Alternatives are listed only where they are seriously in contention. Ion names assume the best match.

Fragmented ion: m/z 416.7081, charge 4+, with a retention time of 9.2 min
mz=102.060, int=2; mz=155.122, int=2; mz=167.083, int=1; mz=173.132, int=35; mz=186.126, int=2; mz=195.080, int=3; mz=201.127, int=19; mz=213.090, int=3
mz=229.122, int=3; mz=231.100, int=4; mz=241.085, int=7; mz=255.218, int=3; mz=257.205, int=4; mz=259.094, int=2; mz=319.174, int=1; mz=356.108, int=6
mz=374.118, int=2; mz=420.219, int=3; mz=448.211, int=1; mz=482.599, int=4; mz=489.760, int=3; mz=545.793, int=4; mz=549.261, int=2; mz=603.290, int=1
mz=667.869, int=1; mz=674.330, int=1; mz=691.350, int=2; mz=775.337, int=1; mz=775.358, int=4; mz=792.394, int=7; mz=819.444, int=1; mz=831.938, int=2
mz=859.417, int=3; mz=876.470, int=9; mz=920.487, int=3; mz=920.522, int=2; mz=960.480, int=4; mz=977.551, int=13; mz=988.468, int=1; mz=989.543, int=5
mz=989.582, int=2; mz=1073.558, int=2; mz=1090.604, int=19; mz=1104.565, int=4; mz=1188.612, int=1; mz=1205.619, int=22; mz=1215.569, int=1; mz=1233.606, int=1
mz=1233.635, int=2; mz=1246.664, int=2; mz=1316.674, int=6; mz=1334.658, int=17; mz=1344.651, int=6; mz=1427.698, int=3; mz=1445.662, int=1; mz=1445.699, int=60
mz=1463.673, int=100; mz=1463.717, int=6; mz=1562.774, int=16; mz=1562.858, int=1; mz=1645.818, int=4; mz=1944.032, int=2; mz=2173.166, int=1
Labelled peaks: y4 420.219 | y5 +E 549.261 | y7 +SR 792.394 | y8 +K 920.487 | y10 +LG 1090.604 | y10^2 545.793 | y11 +D 1205.619 | y12 +E 1334.658 | y13 +E 1463.717 | y14 +V 1562.774 | b2 +TV 201.127 | y7-NH3 775.358 | y9-NH3 960.480 | y10-NH3 1073.558 | y11-NH3 1188.612 | y13-H2O 1445.699 | a2 173.132 | internal GK 186.126 | internal VE 229.122 | internal EE-CO 231.100 | internal EE-H2O 241.085 | internal EE 259.094 | internal EED-H2O 356.108 | internal EED 374.118
First choice: TVEEDLGKSREGSRT
Match confidence: near certain, 99%
Competing matches: none close
Mods: none
Formula: C66H114N22O28
Matched intensity: 55%
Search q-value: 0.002
Source protein: Endoplasmin (HSP90B1, P14625)
Residues: 30-44
Species: Homo sapiens
Order taken from the database: L6-G7, S9-R10, G12-T15

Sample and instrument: The sample was prepared from Homo sapiens. Sample details: run type: fraction series; strain: IHW09090; material: HLA-homozygous B lymphoblastoid cells; medium: RPMI with 15% fetal bovine serum and sodium pyruvate; extract: HLA-DQ-bound peptides (SPVL3 antibody affinity eluate); fraction: RP-HPLC fraction 15. Enzyme: none (no digestion step). Spectra from TripleTOF 5600.